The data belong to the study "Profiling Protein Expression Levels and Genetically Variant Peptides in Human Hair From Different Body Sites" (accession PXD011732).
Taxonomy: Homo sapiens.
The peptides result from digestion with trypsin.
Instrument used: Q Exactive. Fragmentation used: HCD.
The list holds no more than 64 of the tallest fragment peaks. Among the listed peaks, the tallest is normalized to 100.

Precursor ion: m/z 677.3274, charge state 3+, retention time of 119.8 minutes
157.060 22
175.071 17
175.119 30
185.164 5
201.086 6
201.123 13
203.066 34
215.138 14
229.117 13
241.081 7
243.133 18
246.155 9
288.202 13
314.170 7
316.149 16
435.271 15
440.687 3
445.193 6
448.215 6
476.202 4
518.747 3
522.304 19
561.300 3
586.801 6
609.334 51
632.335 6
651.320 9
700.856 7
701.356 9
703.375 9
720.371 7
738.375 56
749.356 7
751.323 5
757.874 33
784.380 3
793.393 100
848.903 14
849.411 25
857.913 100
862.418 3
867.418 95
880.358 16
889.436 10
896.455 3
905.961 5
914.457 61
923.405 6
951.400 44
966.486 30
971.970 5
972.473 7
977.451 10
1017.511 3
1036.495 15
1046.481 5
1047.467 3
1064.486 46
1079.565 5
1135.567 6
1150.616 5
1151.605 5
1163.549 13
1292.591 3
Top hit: SDLEANVEALVEESSFLR and a sodium ion in place of a proton (+21.982 Da), position not fixed by the fragments (very likely)
Protein: Keratin, type II cuticular Hb5 (KRT85, P78386) | Location: 240-257 | Organism: Homo sapiens
Peak labels: 175.071 -> a(2)+; 175.119 -> y(1)+; 201.086 -> EA internal; 201.123 -> DL-CO internal; 203.066 -> b(2)+; 215.138 -> LE-CO internal; 229.117 -> DL internal; 243.133 -> LE internal; 288.202 -> y(2)+; 314.170 -> LEA internal; 316.149 -> b(3)+; 435.271 -> y(3)+; 445.193 -> b(4)+; 522.304 -> y(4)+; 609.334 -> y(5)+; 651.320 -> y(11)++; 700.856 -> y(12)++; 701.356 -> y(12)++ 13C; 720.371 -> y(6)-H2O+; 738.375 -> y(6)+; 749.356 -> y(13)-NH3++; 757.874 -> y(13)++; 784.380 -> y(14)-H2O++; 793.393 -> y(14)++; 848.903 -> y(15)-H2O++; 849.411 -> y(7)-H2O+; 857.913 -> y(15)++; 867.418 -> y(7)+; 880.358 -> b(8)+; 914.457 -> y(16)++; 923.405 -> a(9)+; 951.400 -> b(9)+; 966.486 -> y(8)+; 971.970 -> y(17)++; 972.473 -> y(17)++ 13C; 1036.495 -> a(10)+; 1046.481 -> b(10)-H2O+; 1047.467 -> b(10)-NH3+; 1064.486 -> b(10)+; 1079.565 -> y(9)+; 1150.616 -> y(10)+; 1163.549 -> b(11)+; 1292.591 -> b(12)+